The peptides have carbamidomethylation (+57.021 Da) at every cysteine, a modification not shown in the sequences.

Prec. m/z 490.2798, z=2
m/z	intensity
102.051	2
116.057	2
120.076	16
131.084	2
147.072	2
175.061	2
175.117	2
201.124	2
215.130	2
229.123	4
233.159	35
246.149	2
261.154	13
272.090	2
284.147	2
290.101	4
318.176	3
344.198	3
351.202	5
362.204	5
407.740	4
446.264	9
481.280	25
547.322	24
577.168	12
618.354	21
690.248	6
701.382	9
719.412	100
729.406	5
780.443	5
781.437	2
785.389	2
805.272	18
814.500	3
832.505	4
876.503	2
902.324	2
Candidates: {"FLTATSLAR": 0.99}
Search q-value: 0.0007
Marked peaks: 120.08 = a1, 175.12 = y1, 201.12 = int. SL, 215.13 = y4-NH3²⁺, 229.12 = y2-NH3, 233.16 = a2, 246.15 = y2, 261.15 = b2, 344.20 = b3-H2O, 351.20 = y7-H2O²⁺, 362.20 = b3, 407.74 = y8-H2O²⁺, 446.26 = y4, 481.28 = precursor-H2O²⁺, 547.32 = y5, 618.35 = y6, 701.38 = y7-H2O, 719.41 = y7, 814.50 = y8-H2O, 832.51 = y8

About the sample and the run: Digested with trypsin.